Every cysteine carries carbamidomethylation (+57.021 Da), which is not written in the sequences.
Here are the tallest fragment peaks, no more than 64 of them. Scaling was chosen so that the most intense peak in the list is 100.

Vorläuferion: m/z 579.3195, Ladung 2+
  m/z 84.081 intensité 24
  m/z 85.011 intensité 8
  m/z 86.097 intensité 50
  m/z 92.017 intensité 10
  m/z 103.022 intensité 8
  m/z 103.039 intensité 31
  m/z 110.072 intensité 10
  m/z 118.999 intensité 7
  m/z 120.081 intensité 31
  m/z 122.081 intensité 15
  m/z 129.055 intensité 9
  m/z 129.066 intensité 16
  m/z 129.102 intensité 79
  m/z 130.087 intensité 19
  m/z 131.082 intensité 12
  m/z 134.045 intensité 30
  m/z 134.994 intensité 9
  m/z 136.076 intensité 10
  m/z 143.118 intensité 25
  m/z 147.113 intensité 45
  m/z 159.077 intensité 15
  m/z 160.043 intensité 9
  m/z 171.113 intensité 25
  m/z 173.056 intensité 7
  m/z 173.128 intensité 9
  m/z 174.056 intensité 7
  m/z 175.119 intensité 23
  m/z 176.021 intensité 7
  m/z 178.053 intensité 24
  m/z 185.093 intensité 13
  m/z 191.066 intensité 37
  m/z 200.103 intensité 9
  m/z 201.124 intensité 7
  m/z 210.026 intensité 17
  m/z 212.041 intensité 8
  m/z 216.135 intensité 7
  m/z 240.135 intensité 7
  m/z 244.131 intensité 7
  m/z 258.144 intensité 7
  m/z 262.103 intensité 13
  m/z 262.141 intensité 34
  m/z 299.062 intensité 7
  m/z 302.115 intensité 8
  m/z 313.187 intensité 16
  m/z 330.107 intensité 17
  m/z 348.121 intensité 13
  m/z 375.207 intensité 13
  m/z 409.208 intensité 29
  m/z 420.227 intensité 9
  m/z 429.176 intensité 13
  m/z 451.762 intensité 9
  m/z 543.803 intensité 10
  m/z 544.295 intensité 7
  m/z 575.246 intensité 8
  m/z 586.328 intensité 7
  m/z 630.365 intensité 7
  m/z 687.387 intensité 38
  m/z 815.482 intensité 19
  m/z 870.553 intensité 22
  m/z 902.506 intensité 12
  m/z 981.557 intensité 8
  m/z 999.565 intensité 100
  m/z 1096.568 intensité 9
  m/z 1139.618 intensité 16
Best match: ASPSKGPICLK
Confidence in the match: 99%
Modifications: only the fixed ones | Intensity explained: 41% | Bonds covered: 8 of 10 | Taxon: Saccharomyces cerevisiae | Neutral mass: 1156.624 Da | Stretches of unproven order: P7-I8, C9-L10
Identified fragments:
84.08 K-NH3 immonium
86.10 L/I immonium
129.10 y(1)-H2O+
130.09 y(1)-NH3+
131.08 a(2)+
147.11 y(1)+
159.08 b(2)+
313.19 internal PSK
420.23 y(3)+
451.76 y(8)++
543.80 y(10)++
630.37 y(5)+
687.39 y(6)+
815.48 y(7)+
902.51 y(8)+
981.56 y(9)-H2O+
999.57 y(9)+

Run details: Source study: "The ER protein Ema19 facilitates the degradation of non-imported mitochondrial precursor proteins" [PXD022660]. Species listed for the study: Chlamydomonas reinhardtii and Saccharomyces cerevisiae. Conditions of this sample: material: cell lysate; medium: full medium with 2% glucose; extract: GFP-Trap co-immunoprecipitation, on-bead tryptic digest. Peptides were produced with trypsin as the protease. The peptides were measured on Q Exactive HF. Fragment peaks have been charge-reduced to 1+ wherever their charge could be determined.